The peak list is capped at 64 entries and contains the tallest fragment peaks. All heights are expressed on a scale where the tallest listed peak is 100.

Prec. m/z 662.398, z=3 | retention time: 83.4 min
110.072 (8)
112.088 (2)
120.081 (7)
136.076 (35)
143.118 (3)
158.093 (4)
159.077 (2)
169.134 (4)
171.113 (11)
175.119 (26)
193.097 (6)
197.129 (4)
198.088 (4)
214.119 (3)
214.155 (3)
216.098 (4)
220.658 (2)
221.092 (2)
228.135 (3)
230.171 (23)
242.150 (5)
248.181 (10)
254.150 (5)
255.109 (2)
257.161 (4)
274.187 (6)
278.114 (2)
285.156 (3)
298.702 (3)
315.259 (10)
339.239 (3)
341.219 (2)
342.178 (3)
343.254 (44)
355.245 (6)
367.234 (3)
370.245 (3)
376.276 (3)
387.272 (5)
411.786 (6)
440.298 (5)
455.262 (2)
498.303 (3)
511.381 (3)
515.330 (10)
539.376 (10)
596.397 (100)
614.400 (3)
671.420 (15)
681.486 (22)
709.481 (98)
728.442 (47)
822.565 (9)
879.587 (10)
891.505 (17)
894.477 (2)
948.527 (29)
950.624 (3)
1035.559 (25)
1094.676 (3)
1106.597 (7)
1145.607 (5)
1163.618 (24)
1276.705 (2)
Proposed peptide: (+229.16)-LPVGIIGASGYGGVQLVR, 99%
Mods: a TMT 6/10/11-plex tag on the N-terminus; Calculated monoisotopic mass: 1984.1672 Da; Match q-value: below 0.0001; Species: Synechococcus elongatus; Order not fixed by the main ion series: P2-V3
Annotation:
110.072 (8) (?)
112.088 (2) (imm. R-NH3)
120.081 (7) (?)
136.076 (35) (imm. Y)
143.118 (3) (internal GI-CO)
158.093 (4) (y1-NH3)
159.077 (2) (internal AS)
169.134 (4) (internal PV-CO)
171.113 (11) (internal GI)
175.119 (26) (y1)
193.097 (6) (internal GY-CO)
197.129 (4) (internal PV)
198.088 (4) (internal GAS-H2O)
214.119 (3) (internal GGV)
214.155 (3) (internal QL-CO)
216.098 (4) (internal GAS)
220.658 (2) (?)
221.092 (2) (internal GY)
228.135 (3) (internal VQ)
230.171 (23) (tag ion)
242.150 (5) (internal QL)
248.181 (10) (?)
254.150 (5) (internal PVG)
255.109 (2) (?)
257.161 (4) (y2-NH3)
274.187 (6) (y2)
278.114 (2) (internal GYG)
285.156 (3) (internal GVQ)
298.702 (3) (?)
315.259 (10) (a1)
339.239 (3) (?)
341.219 (2) (internal VQL)
342.178 (3) (internal GGVQ)
343.254 (44) (b1)
355.245 (6) (?)
367.234 (3) (internal PVGI)
370.245 (3) (y3-NH3)
376.276 (3) (?)
387.272 (5) (y3)
411.786 (6) (?)
440.298 (5) (?)
455.262 (2) (?)
498.303 (3) (y4-NH3)
511.381 (3) (a3)
515.330 (10) (y4)
539.376 (10) (b3)
596.397 (100) (b4)
614.400 (3) (y5)
671.420 (15) (y6)
681.486 (22) (a5)
709.481 (98) (b5)
728.442 (47) (y7)
822.565 (9) (b6)
879.587 (10) (b7)
891.505 (17) (y8)
894.477 (2) (?)
948.527 (29) (y9)
950.624 (3) (b8)
1035.559 (25) (y10)
1094.676 (3) (b10)
1106.597 (7) (y11)
1145.607 (5) (y12-H2O)
1163.618 (24) (y12)
1276.705 (2) (y13)

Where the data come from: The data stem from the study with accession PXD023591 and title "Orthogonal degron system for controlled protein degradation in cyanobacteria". Organism(s): Synechococcus elongatus PCC 7942 = FACHB-805. Enzymatic digestion was performed using trypsin.